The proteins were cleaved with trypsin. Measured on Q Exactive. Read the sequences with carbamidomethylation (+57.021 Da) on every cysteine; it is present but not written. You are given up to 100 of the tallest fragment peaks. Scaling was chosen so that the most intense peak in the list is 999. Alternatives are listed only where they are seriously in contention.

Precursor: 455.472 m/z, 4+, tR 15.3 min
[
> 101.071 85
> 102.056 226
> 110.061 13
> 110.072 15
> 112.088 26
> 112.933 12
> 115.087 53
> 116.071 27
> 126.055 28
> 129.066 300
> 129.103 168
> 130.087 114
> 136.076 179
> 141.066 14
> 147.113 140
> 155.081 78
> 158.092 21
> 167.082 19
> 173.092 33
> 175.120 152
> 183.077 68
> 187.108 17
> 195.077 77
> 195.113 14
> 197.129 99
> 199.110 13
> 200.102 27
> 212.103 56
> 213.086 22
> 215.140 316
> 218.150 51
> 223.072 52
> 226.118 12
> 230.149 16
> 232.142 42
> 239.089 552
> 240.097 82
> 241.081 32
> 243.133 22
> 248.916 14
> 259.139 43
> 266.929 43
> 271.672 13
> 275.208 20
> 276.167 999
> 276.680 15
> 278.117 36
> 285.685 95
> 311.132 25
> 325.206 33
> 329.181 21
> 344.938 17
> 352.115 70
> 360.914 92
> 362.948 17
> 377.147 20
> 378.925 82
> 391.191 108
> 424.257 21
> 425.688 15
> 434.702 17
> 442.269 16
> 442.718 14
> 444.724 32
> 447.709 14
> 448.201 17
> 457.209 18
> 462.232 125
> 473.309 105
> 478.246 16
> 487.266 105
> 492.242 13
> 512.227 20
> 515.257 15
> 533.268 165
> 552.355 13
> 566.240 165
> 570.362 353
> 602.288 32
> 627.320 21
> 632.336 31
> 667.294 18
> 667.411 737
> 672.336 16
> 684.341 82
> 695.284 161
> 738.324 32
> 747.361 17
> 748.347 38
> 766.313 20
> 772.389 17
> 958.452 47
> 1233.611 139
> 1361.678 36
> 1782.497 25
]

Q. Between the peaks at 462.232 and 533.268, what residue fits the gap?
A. Difference 71.036, in line with alanine (A) (residue mass 71.037).

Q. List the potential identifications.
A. EQEAQSDRKDVAADTR
Confidence in the match: 0.99

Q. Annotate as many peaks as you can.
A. 276.167: y2, 102.056: a1, 533.268: y5, 175.120: y1, 1233.611: y11, 462.232: y4, 391.191: y3, 487.266: int SDRK, 101.071: immonium Q, 240.097: b2-H2O, 259.139: y2-NH3, 1361.678: y12, 241.081: b2-NH3, 632.336: y6, 112.088: immonium R-NH3, 158.092: y1-NH3, 772.389: y14-H2O(2+), 747.361: y7, 672.336: y12-H2O(2+), 478.246: y13(3+), 515.257: y5-H2O

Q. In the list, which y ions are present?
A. y1, y2, y3, y4, y5, y6, y7, y11, y12 and y13.

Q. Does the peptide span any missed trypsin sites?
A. The enzyme failed to cut after R8 and K9, giving a count of 2.